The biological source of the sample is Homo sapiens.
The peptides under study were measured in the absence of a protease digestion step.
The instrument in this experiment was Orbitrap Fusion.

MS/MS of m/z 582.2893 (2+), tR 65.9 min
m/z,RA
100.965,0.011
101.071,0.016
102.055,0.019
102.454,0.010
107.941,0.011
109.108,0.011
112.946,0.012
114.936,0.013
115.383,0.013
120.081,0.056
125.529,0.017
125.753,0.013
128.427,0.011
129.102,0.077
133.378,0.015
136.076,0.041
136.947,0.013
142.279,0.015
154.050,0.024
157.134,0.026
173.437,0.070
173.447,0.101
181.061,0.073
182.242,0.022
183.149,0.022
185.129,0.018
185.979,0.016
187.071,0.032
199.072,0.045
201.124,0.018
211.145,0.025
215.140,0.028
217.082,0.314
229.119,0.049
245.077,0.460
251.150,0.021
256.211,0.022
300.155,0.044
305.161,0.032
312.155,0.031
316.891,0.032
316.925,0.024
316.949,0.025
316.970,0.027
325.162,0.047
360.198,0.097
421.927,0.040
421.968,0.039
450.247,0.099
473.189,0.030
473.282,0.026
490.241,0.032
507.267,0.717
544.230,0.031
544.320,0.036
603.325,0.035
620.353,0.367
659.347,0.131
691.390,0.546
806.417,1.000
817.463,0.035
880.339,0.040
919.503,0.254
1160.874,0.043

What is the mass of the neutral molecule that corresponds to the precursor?
1162.564 Da, the result of (m/z minus 1.00728) times 2.

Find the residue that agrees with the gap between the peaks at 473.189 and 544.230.
The gap equals 71.041 and corresponds to alanine (A), which has a residue mass of 71.037.

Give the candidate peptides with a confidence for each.
DEIDAIGGARF
Probability correct: 99%

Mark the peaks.
450.247 -> y4+, 507.267 -> y5+, 620.353 -> y6+, 691.390 -> y7+, 806.417 -> y8+, 919.503 -> y9+, 245.077 -> b2+, 473.189 -> b4+, 544.230 -> b5+, 305.161 -> y2-NH3+, 490.241 -> y5-NH3+, 603.325 -> y6-NH3+, 217.082 -> a2+, 157.134 -> internal AI-CO, 185.129 -> internal AI, 187.071 -> internal DA, 201.124 -> internal ID-CO, 229.119 -> internal ID, 300.155 -> internal IDA, 102.055 -> Imm-E, 120.081 -> Imm-F

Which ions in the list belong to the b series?
b2, b4 and b5.

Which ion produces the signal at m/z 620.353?
At m/z 620.353 the ion is y6+, which denotes the last 6 residues (IGGARF), charge 1+.

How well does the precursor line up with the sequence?
Computed m/z 582.2882, giving +1.9 ppm error.

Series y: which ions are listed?
y4, y5, y6, y7, y8 and y9.